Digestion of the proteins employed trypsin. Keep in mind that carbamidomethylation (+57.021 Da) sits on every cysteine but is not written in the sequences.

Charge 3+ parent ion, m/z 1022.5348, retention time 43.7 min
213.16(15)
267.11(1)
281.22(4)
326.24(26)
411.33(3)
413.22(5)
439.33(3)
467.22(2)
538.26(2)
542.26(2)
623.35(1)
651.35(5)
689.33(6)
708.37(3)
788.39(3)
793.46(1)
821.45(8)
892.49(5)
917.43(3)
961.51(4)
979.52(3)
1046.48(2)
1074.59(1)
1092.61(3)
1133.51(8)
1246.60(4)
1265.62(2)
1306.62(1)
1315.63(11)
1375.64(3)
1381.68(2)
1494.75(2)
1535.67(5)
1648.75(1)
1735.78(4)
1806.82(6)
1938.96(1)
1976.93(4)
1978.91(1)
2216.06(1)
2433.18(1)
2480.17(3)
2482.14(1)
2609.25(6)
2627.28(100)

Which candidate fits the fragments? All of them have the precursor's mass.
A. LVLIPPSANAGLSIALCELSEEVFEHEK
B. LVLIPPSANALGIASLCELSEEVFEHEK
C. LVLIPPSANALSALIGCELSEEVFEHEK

LVLIPPSANALGIASLCELSEEVFEHEK (B).

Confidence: near certain
Annotated peaks: y24 = 2627.28; b3 = 326.24; b2 = 213.16; y9 = 1133.51; y24-18 = 2609.25; y5 = 689.33; y15 = 1806.82; y12 = 1535.67; y3 = 413.22; y17 = 1976.93; y10 = 1246.60; y14 = 1735.78; a4 = 411.33; y6 = 788.39; y7 = 917.43; b4 = 439.33; y11 = 1375.64; y4 = 542.26; y8 = 1046.48; y23^2 = 1265.62; internal-PPSAN = 467.22; internal-EH = 267.11; y13 = 1648.75; y22 = 2433.18